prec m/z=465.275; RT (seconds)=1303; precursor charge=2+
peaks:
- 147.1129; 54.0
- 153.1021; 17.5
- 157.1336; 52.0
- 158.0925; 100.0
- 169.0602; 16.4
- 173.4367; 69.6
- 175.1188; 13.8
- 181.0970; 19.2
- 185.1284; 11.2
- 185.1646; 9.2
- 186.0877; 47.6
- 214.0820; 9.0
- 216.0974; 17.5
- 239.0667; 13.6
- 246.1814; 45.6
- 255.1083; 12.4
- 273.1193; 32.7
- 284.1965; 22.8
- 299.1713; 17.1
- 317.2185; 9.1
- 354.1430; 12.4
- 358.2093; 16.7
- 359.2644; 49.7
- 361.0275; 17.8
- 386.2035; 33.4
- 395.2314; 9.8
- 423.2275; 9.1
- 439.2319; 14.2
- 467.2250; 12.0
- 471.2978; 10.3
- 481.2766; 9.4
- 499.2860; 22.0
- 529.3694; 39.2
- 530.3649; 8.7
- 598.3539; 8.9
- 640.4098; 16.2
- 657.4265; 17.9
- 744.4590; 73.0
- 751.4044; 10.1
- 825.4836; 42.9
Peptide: NASQGIIVK, 0.99
Modified residues: none | Calculated mass: 928.5342 Da | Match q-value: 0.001 | Protein match: GTP diphosphokinase (relA, Q183H8) | Position in protein: 585-593 | Organism: Clostridioides difficile | Precursor neutral mass: 928.535 Da
Peak assignments: y1 = 147.1129, a2 = 158.0925, b2-NH3 = 169.0602, b2 = 186.0877, internal SQ = 216.0974, y2 = 246.1814, b3-H2O = 255.1083, b3 = 273.1193, internal GII = 284.1965, internal QGI = 299.1713, y3 = 359.2644, internal SQGI = 386.2035, y5 = 529.3694, y6-NH3 = 640.4098, y6 = 657.4265, y7 = 744.4590

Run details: The sample originates from Clostridioides difficile 630. Recorded for this sample: strain: 630; material: cell lysate; extract: RNA-bait pull-down eluate (streptavidin beads). Proteins were digested with trypsin. The spectra come from Orbitrap Fusion, and fragmentation was by HCD.